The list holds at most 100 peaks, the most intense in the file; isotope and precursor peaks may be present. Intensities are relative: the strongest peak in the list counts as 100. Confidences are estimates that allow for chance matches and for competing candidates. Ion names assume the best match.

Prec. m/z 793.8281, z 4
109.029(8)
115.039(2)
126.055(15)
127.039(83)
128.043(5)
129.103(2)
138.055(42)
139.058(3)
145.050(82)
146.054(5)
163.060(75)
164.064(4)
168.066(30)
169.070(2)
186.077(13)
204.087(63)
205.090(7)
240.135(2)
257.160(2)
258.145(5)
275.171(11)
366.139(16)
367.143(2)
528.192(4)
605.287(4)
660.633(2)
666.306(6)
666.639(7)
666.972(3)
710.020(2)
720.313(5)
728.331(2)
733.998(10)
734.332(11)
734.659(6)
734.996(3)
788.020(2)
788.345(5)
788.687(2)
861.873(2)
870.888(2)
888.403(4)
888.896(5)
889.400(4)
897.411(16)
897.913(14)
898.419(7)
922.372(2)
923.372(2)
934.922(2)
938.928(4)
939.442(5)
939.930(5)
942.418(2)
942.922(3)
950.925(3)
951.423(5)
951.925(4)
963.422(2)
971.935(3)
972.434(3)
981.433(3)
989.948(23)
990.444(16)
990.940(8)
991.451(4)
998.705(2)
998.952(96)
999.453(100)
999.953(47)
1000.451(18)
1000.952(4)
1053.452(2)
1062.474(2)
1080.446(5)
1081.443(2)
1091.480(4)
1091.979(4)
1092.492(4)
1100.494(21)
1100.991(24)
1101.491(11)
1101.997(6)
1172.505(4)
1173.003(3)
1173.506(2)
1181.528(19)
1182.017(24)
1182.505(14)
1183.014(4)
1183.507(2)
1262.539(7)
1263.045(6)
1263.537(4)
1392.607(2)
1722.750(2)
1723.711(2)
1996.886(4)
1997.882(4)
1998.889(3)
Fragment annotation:
y2: 275.171
y5: 605.287
y6: 720.313
y8: 922.372
y10: 1080.446
b2: 258.145
y1-H2O: 129.103
y2-H2O: 257.160
b2-H2O: 240.135
b11-NH3: 1172.505
HexNAc fragment oxonium: 138.055
HexNAc-2H2O oxonium: 168.066
HexNAc-H2O oxonium: 186.077
HexNAc oxonium: 204.087
HexHexNAc oxonium: 366.139
Hex2HexNAc oxonium: 528.192
Y1^3: 666.306
Y2^3: 733.998
Y3^3: 788.020
Y0^2: 897.411
Y1^2: 998.952
Y2^2: 1100.494
Y3^2: 1181.528
Y4^2: 1262.539
Y1: 1996.886
HexNAc fragment oxonium iso1: 139.058
HexNAc-2H2O oxonium iso1: 169.070
HexNAc oxonium iso1: 205.090
HexHexNAc oxonium iso1: 367.143
Y1^3 iso1: 666.639
Y1^3 iso2: 666.972
Y2^3 iso1: 734.332
Y0^2 iso1: 897.913
Y0^2 iso2: 898.419
y8 iso1: 923.372
Y1^2 iso1: 999.453
Y1^2 iso2: 999.953
Y1^2 iso3: 1000.451
y10 iso1: 1081.443
Y2^2 iso1: 1100.991
Y2^2 iso2: 1101.491
Y2^2 iso3: 1101.997
b11-NH3 iso1: 1173.506
Y4^2 iso1: 1263.045
Y4^2 iso2: 1263.537
Y1 iso1: 1997.882
Y1 iso2: 1998.889
Putative peptide: EKDVN[Glycan:HexNAc2Hex6]KSASDDQSDQK
Est. probability: 0.90
Elemental formula: C122H202N24O73
Calculated monoisotopic mass: 3171.2832 Da
Bond coverage: 6 of 15
Protein match: Prolyl 4-hydroxylase subunit alpha-1 (P4HA1, P13674)
Residues: 255-270
Protein's organism: Homo sapiens
Neutral mass: 3171.283 Da

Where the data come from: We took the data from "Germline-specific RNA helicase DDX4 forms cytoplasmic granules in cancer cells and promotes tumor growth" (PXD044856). Organism(s): Homo sapiens. Protein cleavage by trypsin. Spectra from LTQ Orbitrap Elite, fragmentation method HCD.